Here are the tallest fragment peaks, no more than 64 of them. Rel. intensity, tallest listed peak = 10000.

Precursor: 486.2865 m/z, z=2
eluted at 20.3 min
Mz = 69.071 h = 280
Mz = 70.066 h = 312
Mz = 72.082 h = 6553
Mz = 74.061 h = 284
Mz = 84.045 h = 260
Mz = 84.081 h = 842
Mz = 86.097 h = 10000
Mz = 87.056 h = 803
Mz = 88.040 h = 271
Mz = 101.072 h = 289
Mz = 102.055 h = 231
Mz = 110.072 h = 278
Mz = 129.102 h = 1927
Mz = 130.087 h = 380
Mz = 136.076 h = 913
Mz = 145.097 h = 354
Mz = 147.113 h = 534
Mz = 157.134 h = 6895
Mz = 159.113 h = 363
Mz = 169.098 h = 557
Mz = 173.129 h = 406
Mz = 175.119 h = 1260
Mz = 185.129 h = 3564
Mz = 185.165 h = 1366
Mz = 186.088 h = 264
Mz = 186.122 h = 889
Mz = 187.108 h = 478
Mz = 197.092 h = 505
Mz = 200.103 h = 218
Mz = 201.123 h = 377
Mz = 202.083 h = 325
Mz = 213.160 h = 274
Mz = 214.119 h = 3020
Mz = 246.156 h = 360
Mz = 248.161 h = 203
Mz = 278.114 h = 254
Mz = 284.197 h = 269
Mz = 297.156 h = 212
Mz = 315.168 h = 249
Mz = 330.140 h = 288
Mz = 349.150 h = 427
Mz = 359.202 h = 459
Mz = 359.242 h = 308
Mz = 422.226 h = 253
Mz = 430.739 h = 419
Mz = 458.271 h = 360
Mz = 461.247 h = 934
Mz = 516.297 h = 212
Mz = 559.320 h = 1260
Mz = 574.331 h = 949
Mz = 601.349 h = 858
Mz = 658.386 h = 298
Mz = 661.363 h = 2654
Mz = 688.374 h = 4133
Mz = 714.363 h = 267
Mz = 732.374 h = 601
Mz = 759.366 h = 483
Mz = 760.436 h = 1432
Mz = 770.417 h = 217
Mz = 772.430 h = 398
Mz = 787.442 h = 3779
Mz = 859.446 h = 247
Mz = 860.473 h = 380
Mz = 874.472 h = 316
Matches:
1) AIVSNQLAR - 99%
Modified residues: none; Theoretical neutral mass: 970.5560 Da; Mass error: +2.5 ppm; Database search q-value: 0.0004; Residues whose order the peaks leave open: A1-I2, S4-Q6
Interpreted peaks: 72.082 -> immonium V; 84.045 -> immonium Q-NH3; 86.097 -> immonium L/I; 87.056 -> immonium N; 101.072 -> immonium Q; 157.134 -> a2; 159.113 -> int. VS-CO; 169.098 -> int. VS-H2O; 175.119 -> y1; 185.129 -> b2; 185.165 -> int. IV-CO; 187.108 -> int. VS; 202.083 -> int. SN; 213.160 -> int. IV; 246.156 -> y2; 284.197 -> b3; 330.140 -> int. SNQ; 359.242 -> y3; 688.374 -> y6; 770.417 -> y7-NH3; 787.442 -> y7
Further peaks fit a co-eluting peptide: LSNVTVPSR, 2+, precursor 486.78. Ions: 201.123 -> b2; 315.168 -> b3; 359.202 -> y3; 458.271 -> y4; 559.320 -> y5; 658.386 -> y6; 772.430 -> y7

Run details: Digestion: trypsin. Note that fragmentation was by HCD.